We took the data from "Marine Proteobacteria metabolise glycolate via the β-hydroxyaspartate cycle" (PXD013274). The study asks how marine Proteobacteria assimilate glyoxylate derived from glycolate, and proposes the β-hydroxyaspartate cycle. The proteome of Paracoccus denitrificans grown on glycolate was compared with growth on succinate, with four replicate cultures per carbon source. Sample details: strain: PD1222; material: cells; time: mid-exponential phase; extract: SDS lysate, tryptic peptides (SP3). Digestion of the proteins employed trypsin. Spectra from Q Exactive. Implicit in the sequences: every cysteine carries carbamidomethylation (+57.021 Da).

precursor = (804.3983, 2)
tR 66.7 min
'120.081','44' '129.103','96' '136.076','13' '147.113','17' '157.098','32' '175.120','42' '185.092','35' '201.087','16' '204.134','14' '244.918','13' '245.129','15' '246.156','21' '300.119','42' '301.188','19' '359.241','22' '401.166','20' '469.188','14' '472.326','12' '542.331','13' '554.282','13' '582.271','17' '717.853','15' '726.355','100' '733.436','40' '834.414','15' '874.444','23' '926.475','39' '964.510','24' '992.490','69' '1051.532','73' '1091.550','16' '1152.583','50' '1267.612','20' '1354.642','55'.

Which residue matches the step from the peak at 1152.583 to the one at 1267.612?
Between the peaks lies a gap of 115.029, matching aspartate (D), for which the residue mass is 115.027.

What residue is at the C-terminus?
Arginine, written R.

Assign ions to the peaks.
175.120 is y1+, 246.156 is y2+, 359.241 is y3+, 472.326 is y4+, 733.436 is y6+, 964.510 is y8+, 1051.532 is y9+, 1152.583 is y10+, 1267.612 is y11+, 1354.642 is y12+, 726.355 is y13++, 157.098 is b2+, 129.103 is a2+, 185.092 is int PS, 300.119 is int PSD, 401.166 is int PSDT, 120.081 is Imm-F

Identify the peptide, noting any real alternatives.
  GVPSDTSCANFILAR (secure, 99%)

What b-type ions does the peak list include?
b2.

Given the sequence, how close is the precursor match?
Calc. m/z 804.3959, error +2.9 ppm.

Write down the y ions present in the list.
y1, y2, y3, y4, y6, y8, y9, y10, y11, y12 and y13.